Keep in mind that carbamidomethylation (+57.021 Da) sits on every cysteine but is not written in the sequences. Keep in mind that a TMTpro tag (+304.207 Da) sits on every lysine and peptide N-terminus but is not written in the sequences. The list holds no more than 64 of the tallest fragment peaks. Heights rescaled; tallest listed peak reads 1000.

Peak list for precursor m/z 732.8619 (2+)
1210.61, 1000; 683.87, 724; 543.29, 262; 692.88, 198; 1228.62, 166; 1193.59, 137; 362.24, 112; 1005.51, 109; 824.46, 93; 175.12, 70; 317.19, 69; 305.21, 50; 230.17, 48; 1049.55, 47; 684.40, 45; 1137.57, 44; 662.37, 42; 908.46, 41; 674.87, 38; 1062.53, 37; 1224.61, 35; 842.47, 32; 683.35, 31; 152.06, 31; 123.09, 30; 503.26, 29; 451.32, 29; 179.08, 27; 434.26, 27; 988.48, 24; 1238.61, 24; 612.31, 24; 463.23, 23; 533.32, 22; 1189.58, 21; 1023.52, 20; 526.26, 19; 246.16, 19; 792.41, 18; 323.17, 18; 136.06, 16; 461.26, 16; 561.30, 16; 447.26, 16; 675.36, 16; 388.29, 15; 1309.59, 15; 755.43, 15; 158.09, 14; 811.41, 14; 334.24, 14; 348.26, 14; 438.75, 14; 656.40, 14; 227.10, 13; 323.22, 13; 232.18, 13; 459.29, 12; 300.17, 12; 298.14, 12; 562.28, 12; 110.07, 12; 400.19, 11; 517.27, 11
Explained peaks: 175.12 is y1; 246.16 is y2; 317.19 is y3; 543.29 is y5; 362.24 is b1; 459.29 is b2; 684.40 is b4; 755.43 is b5; 158.09 is y1-NH3; 300.17 is y3-NH3; 526.26 is y5-NH3; 612.31 is y6-H3PO4; 683.35 is y7-H3PO4; 811.41 is y8-H3PO4; 908.46 is y9-H3PO4; 1005.51 is y10-H3PO4; 503.26 is y10-H3PO4++; 824.46 is b6-H3PO4; 334.24 is a1; 656.40 is a4; 683.87 is p-H3PO4++; 227.10 is int. PE; 298.14 is int. PEA; 323.17 is int. PPQ; 305.21 is cleaved tag
Best hit: GPPQAS(+79.97)PEAAR
Assignment confidence: secure
Monoisotopic mass: 1463.7094 Da | Mass error: -0.1 ppm | Share of listed intensity explained: 44% | Backbone bonds with an ion: 8 of 10 | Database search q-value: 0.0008 | Protein's organism: Mus musculus | Neutral mass: 1463.709 Da | Order not shown by the fragments: P3-Q4, P7-E8

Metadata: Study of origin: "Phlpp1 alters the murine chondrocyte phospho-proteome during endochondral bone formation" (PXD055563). The sample was taken from Mus musculus. Sample conditions: material: chondrocytes; extract: phosphopeptide enriched (Fe-NTA); fraction: 09. The protease used was trypsin. The peptides were measured on Orbitrap Fusion Lumos.